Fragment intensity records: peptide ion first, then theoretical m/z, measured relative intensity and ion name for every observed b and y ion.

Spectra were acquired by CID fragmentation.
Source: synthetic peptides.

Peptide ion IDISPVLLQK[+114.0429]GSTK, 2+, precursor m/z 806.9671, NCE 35
229.118 1 b2
248.160 1 y2
335.193 4 y3
342.202 6 b3
392.214 15 y4
429.234 15 b4
438.251 3 y7²⁺
494.793 2 y8²⁺
526.287 3 b5
544.327 3 y9²⁺
592.854 82 y10²⁺
611.364 3 b10²⁺
625.356 18 b6
634.352 29 y5
636.370 56 y11²⁺
683.390 2 b12²⁺
692.912 43 y12²⁺
733.914 24 b13²⁺
738.440 18 b7
750.425 20 y13²⁺
762.410 43 y6
851.524 10 b8
875.495 48 y7
979.582 10 b9
988.579 41 y8
1087.647 9 y9
1184.700 100 y10
1221.720 8 b10
1271.732 21 y11
1278.742 4 b11
1365.774 3 b12
1384.816 2 y12
1466.821 6 b13

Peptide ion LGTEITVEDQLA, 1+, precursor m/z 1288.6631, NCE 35
401.203 1 b4
615.335 1 b6
674.336 2 y6
714.403 9 b7
775.383 5 y7
843.446 10 b8
888.467 3 y8
958.473 21 b9
1086.531 46 b10
1199.615 100 b11

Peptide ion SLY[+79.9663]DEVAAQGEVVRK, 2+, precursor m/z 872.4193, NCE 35
303.214 6 y2
402.282 5 y3
444.153 9 b3
479.277 1 y9²⁺
501.351 14 y4
528.812 12 y10²⁺
559.180 25 b4
593.333 5 y11²⁺
630.393 9 y5
650.846 8 y12²⁺
687.415 55 y6
688.223 22 b5
772.361 27 y13²⁺
787.291 17 b6
799.367 4 b14²⁺
815.473 45 y7
828.903 12 y14²⁺
858.328 11 b7
886.510 55 y8
929.365 12 b8
957.548 100 y9
1056.616 30 y10
1057.424 13 b9
1114.445 3 b10
1185.659 28 y11
1243.488 4 b11
1300.686 9 y12
1342.556 4 b12
1441.625 2 b13
1543.715 2 y13
1597.726 5 b14

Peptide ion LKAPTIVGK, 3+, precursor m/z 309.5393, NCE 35
147.113 1 y1
152.105 3 y3²⁺
204.134 5 y2
208.647 4 y4²⁺
242.186 6 b2
256.166 5 b5²⁺
303.203 100 y3
343.216 3 y7²⁺
362.242 2 b7²⁺
407.263 6 y8²⁺
416.287 6 y4
511.324 6 b5

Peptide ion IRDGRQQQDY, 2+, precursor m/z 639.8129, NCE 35
270.192 2 b2
385.219 8 b3
419.196 1 y6²⁺
427.733 2 b7²⁺
491.762 4 b8²⁺
549.276 100 b9²⁺
583.271 1 y9²⁺
598.342 2 b5
837.385 3 y6
894.406 11 y7
1009.433 6 y8

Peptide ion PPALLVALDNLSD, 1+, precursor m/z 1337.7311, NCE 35
379.234 2 b4
492.318 33 b5
563.231 20 y5
591.386 49 b6
662.424 46 b7
676.315 12 y6
747.352 16 y7
775.508 55 b8
846.420 5 y8
890.535 100 b9
959.504 3 y9
1004.578 18 b10
1072.589 7 y10
1117.662 20 b11
1143.626 3 y11
1204.694 27 b12
1240.678 8 y12

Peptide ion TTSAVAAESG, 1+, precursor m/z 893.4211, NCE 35
434.188 8 y5
460.240 10 b5
531.277 8 b6
533.257 4 y6
602.314 21 b7
604.294 3 y7
691.326 9 y8
731.357 98 b8
818.389 100 b9

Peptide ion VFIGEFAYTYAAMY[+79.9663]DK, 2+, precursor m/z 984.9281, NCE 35
360.228 5 b3
417.250 5 b4
505.169 36 y3
521.701 3 y8²⁺
546.292 14 b5
603.233 7 y9²⁺
636.210 49 y4
638.751 7 y10²⁺
693.361 20 b6
707.247 68 y5
712.286 9 y11²⁺
764.398 36 b7
776.807 15 y12²⁺
778.284 57 y6
805.318 31 y13²⁺
861.860 61 y14²⁺
927.461 73 b8
935.394 94 y15²⁺
941.347 79 y7
1028.509 18 b9
1042.395 100 y8
1191.572 16 b10
1205.458 92 y9
1262.609 27 b11
1276.496 70 y10
1333.646 21 b12
1423.564 61 y11
1464.687 20 b13
1552.607 11 y12
1609.628 43 y13
1707.716 13 b14
1722.712 4 y14
1822.743 9 b15

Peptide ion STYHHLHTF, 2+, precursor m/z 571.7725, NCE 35
166.086 2 y1
189.087 2 b2
267.134 24 y2
352.150 2 b3
370.180 3 b6²⁺
396.201 4 y6²⁺
404.193 22 y3
438.709 41 b7²⁺
477.733 26 y7²⁺
489.209 100 b4
517.277 12 y4
528.257 5 y8²⁺
626.268 15 b5
654.336 23 y5
739.352 33 b6
791.395 17 y6
876.411 35 b7
954.458 7 y7

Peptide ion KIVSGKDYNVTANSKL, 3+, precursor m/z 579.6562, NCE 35
242.186 3 b2
243.158 2 b5²⁺
260.197 2 y2
317.182 1 y6²⁺
341.255 5 b3
347.229 2 y3
364.719 1 b7²⁺
366.716 2 y7²⁺
423.738 1 y8²⁺
428.287 2 b4
446.250 4 b8²⁺
461.272 4 y4
485.308 5 b5
503.272 6 b9²⁺
505.269 6 y9²⁺
532.309 12 y5
552.806 18 b10²⁺
562.783 8 y10²⁺
603.330 5 b11²⁺
613.403 3 b6
626.830 2 y11²⁺
633.357 33 y6
638.848 4 b12²⁺
655.341 6 y12²⁺
695.870 5 b13²⁺
698.857 27 y13²⁺
728.430 5 b7
732.425 9 y7
739.386 23 b14²⁺
748.391 96 y14²⁺
803.433 14 b15²⁺
804.933 100 y15²⁺
846.468 5 y8
891.493 14 b8
1009.531 2 y9
1124.558 2 y10

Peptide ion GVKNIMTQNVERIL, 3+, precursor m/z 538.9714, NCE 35
200.121 1 b4²⁺
201.147 1 y3²⁺
245.186 4 y2
285.192 2 b3
315.203 4 y5²⁺
322.183 2 b6²⁺
372.224 10 y6²⁺
399.235 3 b4
401.287 10 y3
436.737 18 b8²⁺
486.777 37 y8²⁺
493.758 21 b9²⁺
512.319 29 b5
530.330 83 y4
543.292 4 b10²⁺
552.298 9 y9²⁺
607.814 5 b11²⁺
608.840 4 y10²⁺
629.398 17 y5
643.360 18 b6
665.861 5 y11²⁺
685.864 23 b12²⁺
729.909 10 y12²⁺
742.406 100 b13²⁺
743.441 46 y6
744.407 17 b7
779.443 1 y13²⁺
871.500 2 y7
872.466 5 b8
972.547 2 y8
986.509 2 b9

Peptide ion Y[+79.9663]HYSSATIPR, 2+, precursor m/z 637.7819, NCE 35
272.172 32 y2
279.174 2 y5²⁺
366.206 1 y7²⁺
381.096 97 b2
385.256 10 y3
486.303 11 y4
502.200 4 b8²⁺
516.267 26 y9²⁺
544.159 42 b3
557.341 19 y5
631.191 4 b4
644.373 14 y6
718.223 3 b5
731.405 61 y7
789.260 5 b6
890.308 3 b7
894.468 100 y8
1003.392 19 b8
1031.527 2 y9
1100.445 4 b9